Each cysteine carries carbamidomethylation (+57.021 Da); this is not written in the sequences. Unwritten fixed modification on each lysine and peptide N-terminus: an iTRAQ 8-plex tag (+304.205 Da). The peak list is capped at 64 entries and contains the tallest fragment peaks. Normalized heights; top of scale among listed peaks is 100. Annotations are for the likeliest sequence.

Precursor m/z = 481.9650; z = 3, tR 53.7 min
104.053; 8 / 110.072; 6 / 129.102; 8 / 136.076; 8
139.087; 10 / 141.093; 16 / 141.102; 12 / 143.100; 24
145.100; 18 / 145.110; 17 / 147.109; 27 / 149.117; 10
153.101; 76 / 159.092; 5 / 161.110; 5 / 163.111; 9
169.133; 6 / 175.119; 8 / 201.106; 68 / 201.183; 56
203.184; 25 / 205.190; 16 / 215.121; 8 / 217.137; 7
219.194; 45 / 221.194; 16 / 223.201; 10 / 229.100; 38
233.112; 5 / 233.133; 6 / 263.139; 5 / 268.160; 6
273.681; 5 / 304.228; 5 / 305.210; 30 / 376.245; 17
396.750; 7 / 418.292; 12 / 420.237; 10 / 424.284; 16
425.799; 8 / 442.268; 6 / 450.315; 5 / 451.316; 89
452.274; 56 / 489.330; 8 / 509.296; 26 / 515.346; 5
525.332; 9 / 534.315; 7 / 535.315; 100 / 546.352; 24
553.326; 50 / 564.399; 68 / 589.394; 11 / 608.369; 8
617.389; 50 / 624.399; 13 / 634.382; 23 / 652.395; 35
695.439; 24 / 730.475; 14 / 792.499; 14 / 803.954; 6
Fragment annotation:
mz,ion
451.316,y1
564.399,y2
695.439,y3
792.499,y4
396.750,y4^2+
452.274,b1
553.326,b2
652.395,b3
535.315,b2-H2O
634.382,b3-H2O
424.284,a1
525.332,a2
624.399,a3
104.053,imm M
305.210,intact tag
Matches:
1) FTVPMLK (near certain, 99%)
Calculated monoisotopic mass: 1442.8781 Da
Precursor mass error: -3.4 ppm
Explained intensity: 40%
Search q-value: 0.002
Protein match: X-ray repair cross-complementing protein 6 (XRCC6, P12956)
Position in protein: 576-582
Organism: Homo sapiens
Measured neutral mass: 1442.873 Da
Order not shown by the fragments: none

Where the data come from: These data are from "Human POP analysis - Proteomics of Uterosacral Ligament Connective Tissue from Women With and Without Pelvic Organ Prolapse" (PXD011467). Sample source (organism): Homo sapiens. Recorded for this sample: material: uterosacral ligament connective tissue. The peptides result from digestion with trypsin. The spectra were recorded on Q Exactive.